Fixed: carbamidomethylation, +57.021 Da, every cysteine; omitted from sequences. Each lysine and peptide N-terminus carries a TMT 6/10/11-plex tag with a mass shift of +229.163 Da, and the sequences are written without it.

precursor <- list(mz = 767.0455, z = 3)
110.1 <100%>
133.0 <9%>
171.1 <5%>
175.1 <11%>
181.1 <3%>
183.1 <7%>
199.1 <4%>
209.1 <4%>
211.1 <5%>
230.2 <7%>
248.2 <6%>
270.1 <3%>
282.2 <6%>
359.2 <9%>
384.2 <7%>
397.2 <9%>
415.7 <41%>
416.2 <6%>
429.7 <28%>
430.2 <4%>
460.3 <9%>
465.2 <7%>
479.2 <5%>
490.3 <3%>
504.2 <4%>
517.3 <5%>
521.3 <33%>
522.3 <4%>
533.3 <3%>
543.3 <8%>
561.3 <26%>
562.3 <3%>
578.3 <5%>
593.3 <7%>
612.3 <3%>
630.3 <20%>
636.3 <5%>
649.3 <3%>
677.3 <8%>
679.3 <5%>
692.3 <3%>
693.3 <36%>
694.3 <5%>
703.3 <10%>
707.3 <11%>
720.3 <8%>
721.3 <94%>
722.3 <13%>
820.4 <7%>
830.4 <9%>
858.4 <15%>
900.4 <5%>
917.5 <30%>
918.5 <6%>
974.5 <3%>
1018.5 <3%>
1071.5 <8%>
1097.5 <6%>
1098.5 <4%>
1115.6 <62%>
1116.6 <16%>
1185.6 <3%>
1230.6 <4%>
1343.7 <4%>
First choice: EGRKDADLPS[Phospho]ESNEGR selected as M+1 (prob. 0.90)
Modifications: phosphorylation on S10
Formula: C85[13C]8H155N26[15N]2O37P
Calculated mass: 2297.1055 Da
Backbone bonds with an ion: 8 of 15
Precursor neutral mass: 2298.115 Da (M+1 peak)
Residues whose order the peaks leave open: R3-A6, S10-N13, E14-G15
Fragment ions:
  175.1 y1
  181.1 y3++
  359.2 b1
  416.2 b2
  543.3 y10-H3PO4++
  636.3 y12-H3PO4++
  721.3 b9++
  820.4 b11-H3PO4++
  858.4 y7
  1115.6 b6
  1116.6 b6 isotope
  1230.6 b7
  1343.7 b8

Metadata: The origin of the sample is Mus musculus. Fragments were measured at unit resolution, so match them within 0.5 m/z.